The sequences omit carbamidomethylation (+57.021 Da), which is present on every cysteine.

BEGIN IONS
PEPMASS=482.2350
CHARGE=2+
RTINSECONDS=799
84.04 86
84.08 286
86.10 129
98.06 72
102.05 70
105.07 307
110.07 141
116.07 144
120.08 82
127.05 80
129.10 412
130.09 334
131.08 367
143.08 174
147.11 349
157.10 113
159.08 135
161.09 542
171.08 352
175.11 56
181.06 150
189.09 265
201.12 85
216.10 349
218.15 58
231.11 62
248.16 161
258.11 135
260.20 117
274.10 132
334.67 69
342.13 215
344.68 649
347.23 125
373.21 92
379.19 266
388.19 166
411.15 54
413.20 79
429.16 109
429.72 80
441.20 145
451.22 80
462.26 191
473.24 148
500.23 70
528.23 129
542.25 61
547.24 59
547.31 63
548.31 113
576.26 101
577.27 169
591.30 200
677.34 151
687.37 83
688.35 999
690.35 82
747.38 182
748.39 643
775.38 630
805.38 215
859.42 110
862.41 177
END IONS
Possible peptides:
#1 TSSPEDVTK 99%
Mods: none; Precursor mass error: -0.2 ppm; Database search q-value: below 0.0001; Protein match: DUF1279 domain-containing protein (KIW84_074367, A0A9D4VSM0); Protein's organism: Pisum sativum; Neutral mass: 962.455 Da; Residues whose order the peaks leave open: none
Fragment ions: Imm-E-H2O at 84.04 | Imm-K-NH3 at 84.08 | Imm-E at 102.05 | y1-H2O at 129.10 | y1-NH3 at 130.09 | y1 at 147.11 | a2 at 161.09 | b2-H2O at 171.08 | b2 at 189.09 | int VT at 201.12 | y2 at 248.16 | b3-H2O at 258.11 | int PED at 342.13 | y6^2+ at 344.68 | y3 at 347.23 | y7-H2O^2+ at 379.19 | y7^2+ at 388.19 | int SPED at 429.16 | int PEDV at 441.20 | y4 at 462.26 | int PEDVT at 542.25 | y5 at 591.30 | y6 at 688.35 | y7 at 775.38 | y8 at 862.41

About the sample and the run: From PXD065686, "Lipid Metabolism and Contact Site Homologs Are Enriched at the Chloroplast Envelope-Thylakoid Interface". Origin (species): Lathyrus oleraceus. Recorded for this sample: material: chloroplast membrane fraction; extract: sucrose gradient membrane fraction, in-gel tryptic digest. enzyme=trypsin. MS/MS acquired on Orbitrap Eclipse.